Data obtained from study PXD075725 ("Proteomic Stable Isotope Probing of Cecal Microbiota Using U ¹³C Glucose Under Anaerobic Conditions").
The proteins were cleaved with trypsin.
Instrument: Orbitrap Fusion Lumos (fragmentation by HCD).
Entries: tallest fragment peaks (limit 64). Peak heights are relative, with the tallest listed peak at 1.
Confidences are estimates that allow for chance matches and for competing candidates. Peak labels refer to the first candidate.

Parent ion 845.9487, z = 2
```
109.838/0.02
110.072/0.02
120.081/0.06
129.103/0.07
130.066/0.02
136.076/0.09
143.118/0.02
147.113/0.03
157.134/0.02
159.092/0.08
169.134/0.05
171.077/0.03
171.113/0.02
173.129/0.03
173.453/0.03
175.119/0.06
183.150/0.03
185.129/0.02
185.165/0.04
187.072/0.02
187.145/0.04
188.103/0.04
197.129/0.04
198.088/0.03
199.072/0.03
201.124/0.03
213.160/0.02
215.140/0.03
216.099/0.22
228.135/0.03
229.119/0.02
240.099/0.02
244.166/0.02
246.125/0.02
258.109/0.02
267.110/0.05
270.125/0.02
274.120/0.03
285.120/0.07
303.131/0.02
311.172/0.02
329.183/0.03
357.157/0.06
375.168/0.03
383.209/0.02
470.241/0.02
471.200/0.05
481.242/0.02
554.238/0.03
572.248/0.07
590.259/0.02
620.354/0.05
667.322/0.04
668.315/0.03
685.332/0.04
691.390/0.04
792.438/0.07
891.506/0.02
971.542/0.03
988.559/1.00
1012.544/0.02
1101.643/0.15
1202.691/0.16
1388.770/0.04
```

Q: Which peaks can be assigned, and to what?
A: 175.12 is y1, 620.35 is y5, 691.39 is y6, 792.44 is y7, 891.51 is y8, 988.56 is y9, 1101.64 is y10, 1202.69 is y11, 1388.77 is y12, 216.10 is b2, 303.13 is b3, 590.26 is b5, 971.54 is y9-NH3, 198.09 is b2-H2O, 199.07 is b2-NH3, 285.12 is b3-H2O, 471.20 is b4-H2O, 572.25 is b5-H2O, 685.33 is b6-H2O, 188.10 is a2, 169.13 is int PV-CO, 173.13 is int VT-CO, 187.15 is int TL-CO, 197.13 is int PV, 201.12 is int VT, 215.14 is int TL, 246.13 is int SW-CO, 274.12 is int SW, 329.18 is int VTAG, 357.16 is int TSW-H2O, 375.17 is int TSW, 120.08 is F immonium, 159.09 is W immonium

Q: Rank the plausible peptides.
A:
1. NTSWTLPVTAGFQLR, probability 99%

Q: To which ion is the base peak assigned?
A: m/z 988.559: y9, the last 9 residues (PVTAGFQLR), charge 1+.

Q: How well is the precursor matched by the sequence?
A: Error -0.6 ppm vs. calculated m/z 845.9492.